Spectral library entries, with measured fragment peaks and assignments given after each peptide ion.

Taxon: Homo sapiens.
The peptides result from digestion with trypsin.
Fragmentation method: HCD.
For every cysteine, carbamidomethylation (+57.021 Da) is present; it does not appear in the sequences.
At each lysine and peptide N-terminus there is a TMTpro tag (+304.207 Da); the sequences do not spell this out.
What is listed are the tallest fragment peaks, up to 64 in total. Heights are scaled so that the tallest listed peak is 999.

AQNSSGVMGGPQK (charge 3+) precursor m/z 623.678
(110.0713 298)
(115.0868 86)
(136.0755 73)
(175.1188 120)
(227.7511 137)
(230.1706 214)
(232.1405 102)
(232.1783 86)
(233.1822 128)
(305.2150 340) whole tag
(331.7114 76)
(332.7256 140)
(338.7207 194) y_3^2
(353.1966 85)
(376.2541 97) b_1
(380.2388 130)
(388.2881 193)
(420.2430 102)
(434.2574 111)
(450.3185 76)
(451.3210 999) y_1
(504.3052 189) b_2
(533.3251 117)
(562.3557 138) y_2-NH3
(564.4064 71)
(566.3489 99)
(579.3804 152) y_2
(591.8607 150)
(592.3536 537)
(614.8423 131)
(618.3571 124) b_3
(661.4598 235)
(662.4152 90)
(676.4349 179) y_3
(718.8666 115)
(719.3669 124)
(733.4554 85) y_4
(751.3409 246)
(761.4403 91)
(790.4705 193) y_5
(845.9359 74)
(848.4415 71)
(849.4398 439) b_6
(854.4460 270)
(854.9477 361)
(856.9523 178)
(880.3871 83)
(889.4454 163)
(948.5093 125) b_7
(995.4108 116)
(1022.5683 126)
(1026.5800 100)
(1028.5787 107)
(1085.5846 247)
(1086.5979 304)
(1087.5798 173)
(1089.6060 183)
(1090.5959 209)
(1091.5986 298)
(1546.7502 76)
(1547.7590 85)
(1548.7412 115)
(1558.7864 86)
(1560.7657 70)
Match confidence: 0.99

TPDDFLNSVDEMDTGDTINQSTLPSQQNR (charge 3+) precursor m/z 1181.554
(120.0807 78) immonium F
(175.1187 73) y_1
(184.0714 16) int(NS-H2O)
(202.0820 16) int(NS)
(217.0816 48) int(DT)
(226.0820 27)
(228.1339 20) int(LN)
(243.1086 56) int(NQ)
(245.0766 37) int(DE)
(256.0924 18) int(DTG-H2O)
(272.1351 21) y_2-NH3
(274.1032 36) int(DTG)
(289.1617 42) y_2
(297.1550 16)
(305.2149 19) whole tag
(357.1405 17)
(362.2373 28)
(378.2679 17) a_1
(395.1668 17)
(406.2628 218) b_1
(413.1773 19)
(416.1774 17) int(NSVD)
(417.2198 52) y_3
(440.7232 24)
(441.2101 17) int(PSQQ)
(497.2649 35)
(545.2779 30) y_4
(588.7961 55)
(597.8015 36)
(618.3419 68) b_3
(632.3105 33) y_5
(638.3300 22)
(695.3089 21)
(711.3519 32) y_6-H2O
(712.3358 101) y_6-NH3
(729.3616 999) y_6
(733.3688 227) b_4
(776.4633 19)
(842.4466 130) y_7
(880.4368 243) b_5
(943.4946 85) y_8
(963.4900 28)
(965.5257 26) a_6
(993.5205 175) b_6
(1030.5249 128) y_9
(1034.5251 24)
(1107.5632 102) b_7
(1141.5630 20) y_10-NH3
(1158.5819 46) y_10
(1176.5853 51) b_8-H2O
(1194.5962 60) b_8
(1255.6021 29) y_11-NH3
(1272.6263 133) y_11
(1275.6533 43) b_9-H2O
(1276.6532 44) b_9-H2O+i
(1293.6633 41) b_9
(1385.7092 27) y_12
(1408.6919 47) b_10
(1486.7603 26) y_13
(1537.7346 43) b_11
(1658.8093 22) y_15
(1659.8076 27) y_15+i
(1669.7764 20)
(1784.7977 20)
Match confidence: 0.99

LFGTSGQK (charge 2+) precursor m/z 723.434
(120.0805 176) immonium F
(142.8604 45)
(158.0917 85)
(173.1277 63)
(175.1185 438)
(179.1705 49)
(201.1229 62)
(202.0816 52)
(227.7483 53)
(230.1706 123)
(232.1767 120)
(233.1803 253)
(257.1596 94)
(274.1867 50)
(303.1450 47)
(304.2299 44)
(305.2144 417) whole tag
(358.2080 84)
(388.2881 120)
(390.3038 395) a_1
(414.1771 92)
(418.2987 835) b_1
(432.1863 137)
(450.1966 122)
(451.3197 374) y_1
(503.2569 52)
(531.2528 62)
(537.3727 111) a_2
(562.3531 41) y_2-NH3
(563.2939 49)
(565.3669 314) b_2
(579.3790 125) y_2
(622.3879 146) b_3
(636.3995 312) y_3
(679.3454 149)
(688.3403 48)
(695.4395 91)
(705.3649 185)
(706.3493 170)
(714.9281 47)
(720.3627 55)
(721.3615 63)
(792.4604 45) b_5-H2O
(810.4681 147) b_5
(824.4794 136) y_5
(867.4945 58) b_6
(868.4213 63)
(881.5005 406) y_6
(884.5151 64)
(967.5509 76) a_7
(995.5473 203) b_7
(1013.5583 77)
(1028.5680 434) y_7
(1053.5498 41)
(1141.6517 150)
(1213.6871 98)
(1255.7032 49)
(1266.7122 105)
(1267.7104 146)
(1283.7347 253)
(1284.7240 840)
(1285.7217 999)
(1290.7388 156)
(1291.7386 194)
Match confidence: 0.99